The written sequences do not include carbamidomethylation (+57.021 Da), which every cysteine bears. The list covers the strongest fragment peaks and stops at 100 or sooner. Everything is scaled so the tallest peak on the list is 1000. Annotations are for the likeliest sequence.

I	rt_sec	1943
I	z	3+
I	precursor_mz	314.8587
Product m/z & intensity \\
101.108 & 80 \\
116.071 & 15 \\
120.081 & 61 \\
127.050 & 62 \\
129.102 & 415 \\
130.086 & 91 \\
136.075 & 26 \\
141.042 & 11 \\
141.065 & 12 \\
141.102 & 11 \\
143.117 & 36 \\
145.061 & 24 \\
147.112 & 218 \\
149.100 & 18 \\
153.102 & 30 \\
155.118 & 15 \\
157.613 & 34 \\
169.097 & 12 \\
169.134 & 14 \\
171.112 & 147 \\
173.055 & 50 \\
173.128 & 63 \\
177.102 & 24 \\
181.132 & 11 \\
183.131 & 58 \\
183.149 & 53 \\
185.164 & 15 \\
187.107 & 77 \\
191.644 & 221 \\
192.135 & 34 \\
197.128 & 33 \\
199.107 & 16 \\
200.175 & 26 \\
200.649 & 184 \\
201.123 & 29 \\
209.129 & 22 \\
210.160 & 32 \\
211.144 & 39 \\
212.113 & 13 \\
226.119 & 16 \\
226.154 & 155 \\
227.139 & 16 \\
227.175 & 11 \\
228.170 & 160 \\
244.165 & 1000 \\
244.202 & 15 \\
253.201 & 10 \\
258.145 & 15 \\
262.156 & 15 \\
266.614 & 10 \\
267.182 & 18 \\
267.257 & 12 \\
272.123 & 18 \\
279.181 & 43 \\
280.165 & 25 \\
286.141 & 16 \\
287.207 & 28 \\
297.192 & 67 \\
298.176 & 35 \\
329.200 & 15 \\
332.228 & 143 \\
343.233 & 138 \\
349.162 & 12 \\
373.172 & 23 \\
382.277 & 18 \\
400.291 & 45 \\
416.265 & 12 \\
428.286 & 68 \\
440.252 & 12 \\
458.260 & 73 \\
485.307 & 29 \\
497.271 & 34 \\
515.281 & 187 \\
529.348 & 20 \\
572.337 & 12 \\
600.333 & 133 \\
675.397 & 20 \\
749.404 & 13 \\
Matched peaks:
a1	101.108
y1-H2O	129.102
y1-NH3	130.086
int IG-CO	143.117
int GD-CO	145.061
y1	147.112
b3-H2O^2	149.100
int VS-H2O	169.097
int VP-CO	169.134
int IG	171.112
int GD	173.055
int SI-CO	173.128
int VS	187.107
int VP	197.128
a2	200.175
int SI	201.123
b2-H2O	210.160
b2-NH3	211.144
y2-H2O	226.154
y2-NH3	227.139
b2	228.170
y2	244.165
y5^2	258.145
int GDV	272.123
int IGD	286.141
a3	287.207
b3-H2O	297.192
b3-NH3	298.176
y3	343.233
int SIGD	373.172
a4	400.291
b4	428.286
y4-H2O	440.252
y4	458.260
b5	485.307
y5-H2O	497.271
y5	515.281
a6	572.337
b6	600.333
Candidate sequences: {"KVSIGDVPK": "almost certain, 99%"}
Modifications: none
Elemental formula: C42H75N11O13
Theoretical neutral mass: 941.5546 Da
Bonds covered: 6 of 8
Protein: Phosphoglycerate kinase (AXG93_1543s1030, A0A176VXE6)
Protein positions: 100-108
Organism: Marchantia polymorpha
Residues the ladder does not order: K1-V2, S3-I4

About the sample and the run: The sample was sourced from Marchantia polymorpha. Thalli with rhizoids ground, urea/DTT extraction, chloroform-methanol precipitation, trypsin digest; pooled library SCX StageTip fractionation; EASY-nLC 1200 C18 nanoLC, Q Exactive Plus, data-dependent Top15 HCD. Sample details: run type: fraction series; material: thallus with rhizoids; pooled conditions: Tak-1, Tak-2, Mpfer-1, Mpmri-1; extract: strong cation exchange fractionation; fraction: SCX fraction 8. Proteins were subjected to digestion with trypsin. Spectra were acquired by HCD fragmentation; the instrument was Q Exactive Plus.